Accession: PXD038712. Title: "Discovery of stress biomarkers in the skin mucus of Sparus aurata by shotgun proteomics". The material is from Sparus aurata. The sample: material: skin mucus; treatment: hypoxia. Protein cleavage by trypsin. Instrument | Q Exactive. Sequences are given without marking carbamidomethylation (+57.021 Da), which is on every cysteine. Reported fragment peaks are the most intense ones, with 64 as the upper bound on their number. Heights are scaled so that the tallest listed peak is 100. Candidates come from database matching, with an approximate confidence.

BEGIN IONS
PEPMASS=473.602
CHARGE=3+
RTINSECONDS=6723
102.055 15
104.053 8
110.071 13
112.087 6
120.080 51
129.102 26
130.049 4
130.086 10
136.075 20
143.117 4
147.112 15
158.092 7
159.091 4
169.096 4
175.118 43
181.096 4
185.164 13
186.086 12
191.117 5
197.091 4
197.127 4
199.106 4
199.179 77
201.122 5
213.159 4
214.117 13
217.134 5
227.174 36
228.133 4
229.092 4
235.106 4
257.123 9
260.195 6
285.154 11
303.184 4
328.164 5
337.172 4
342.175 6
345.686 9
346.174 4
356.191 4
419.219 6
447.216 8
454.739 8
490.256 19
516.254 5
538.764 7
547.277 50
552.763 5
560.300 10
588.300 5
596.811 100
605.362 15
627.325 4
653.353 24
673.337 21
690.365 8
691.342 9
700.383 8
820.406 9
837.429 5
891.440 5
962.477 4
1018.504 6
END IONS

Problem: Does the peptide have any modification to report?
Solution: No, there is none to report.

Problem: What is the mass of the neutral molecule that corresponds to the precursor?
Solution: Take the m/z, subtract 1.00728, multiply what remains by 3, and you get 1417.784 Da.

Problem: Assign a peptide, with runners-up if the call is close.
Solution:
1. LLVNAAFPFRDR | secure, 99%

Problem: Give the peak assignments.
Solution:
mz,ion
596.811,y10++
199.179,a2+
120.080,imm(F)
547.277,y9++
175.118,y1+
227.174,b2+
653.353,y11++
673.337,y5-NH3+
490.256,y8++
214.117,internal VN
185.164,internal LV-CO
186.086,internal NA
285.154,internal VNA
345.686,y5++
820.406,y6-NH3+
257.123,internal NAA
690.365,y5+
454.739,y7++
158.092,y1-NH3+
538.764,y9-NH3++
112.087,imm(R-NH3)
419.219,y6++
588.300,y10-NH3++
891.440,y7-NH3+
516.254,internal PFRD
837.429,y6+
337.172,y5-NH3++
213.159,internal LV
356.191,internal VNAA
962.477,y8-NH3+

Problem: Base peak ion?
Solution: mz=596.811; ion=y10++; description=the last 10 residues (VNAAFPFRDR), charge 2+

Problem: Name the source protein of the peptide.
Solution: Maestro heat-like repeat family member 1 (mroh1, A0A671WT89), residues 543 to 554.

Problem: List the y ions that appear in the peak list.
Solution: y1, y5, y6, y7, y8, y9, y10 and y11.